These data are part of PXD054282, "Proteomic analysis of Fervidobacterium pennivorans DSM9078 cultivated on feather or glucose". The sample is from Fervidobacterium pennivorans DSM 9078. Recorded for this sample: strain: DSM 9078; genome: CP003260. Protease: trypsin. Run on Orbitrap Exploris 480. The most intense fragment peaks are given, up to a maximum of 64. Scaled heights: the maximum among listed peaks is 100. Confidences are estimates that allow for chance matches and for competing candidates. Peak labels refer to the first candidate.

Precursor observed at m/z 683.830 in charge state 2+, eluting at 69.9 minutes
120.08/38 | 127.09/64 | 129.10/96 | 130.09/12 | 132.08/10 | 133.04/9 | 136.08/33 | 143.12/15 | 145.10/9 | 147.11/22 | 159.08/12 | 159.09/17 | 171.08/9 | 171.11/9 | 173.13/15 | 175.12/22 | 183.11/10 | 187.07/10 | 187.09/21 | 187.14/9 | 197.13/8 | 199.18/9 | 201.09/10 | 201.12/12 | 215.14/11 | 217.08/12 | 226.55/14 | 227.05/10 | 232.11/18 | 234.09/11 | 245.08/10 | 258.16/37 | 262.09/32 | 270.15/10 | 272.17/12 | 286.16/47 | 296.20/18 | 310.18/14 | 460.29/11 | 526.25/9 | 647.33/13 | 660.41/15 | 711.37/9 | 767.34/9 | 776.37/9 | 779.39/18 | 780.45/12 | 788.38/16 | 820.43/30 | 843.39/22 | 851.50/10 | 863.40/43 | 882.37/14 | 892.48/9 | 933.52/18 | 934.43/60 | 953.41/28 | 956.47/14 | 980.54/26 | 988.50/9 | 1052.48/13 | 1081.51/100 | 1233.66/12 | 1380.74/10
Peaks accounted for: imm. F 120.08, imm. W 159.09, y1 175.12, a2 258.16, y2 272.17, b2 286.16, y5 647.33, y6 776.37, y7 863.40, y8 934.43, y9 1081.51
Assignment: VWFASENFNPR
Confidence: confident
Mods: none
Chemical formula: C64H87N17O17
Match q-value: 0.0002
Protein: tRNA pseudouridine synthase A (truA, H9UAR9)
Measured neutral mass: 1365.645 Da
Order not fixed by the main ion series: V1-W2, N7-N9
Further peaks fit a co-eluting peptide: GVIKPGVEAEIIGM[Oxidation]SYEIK/3 at m/z 683.70, with y1 147.11, y7 843.39, b9 851.50, y8 956.47, b10 980.54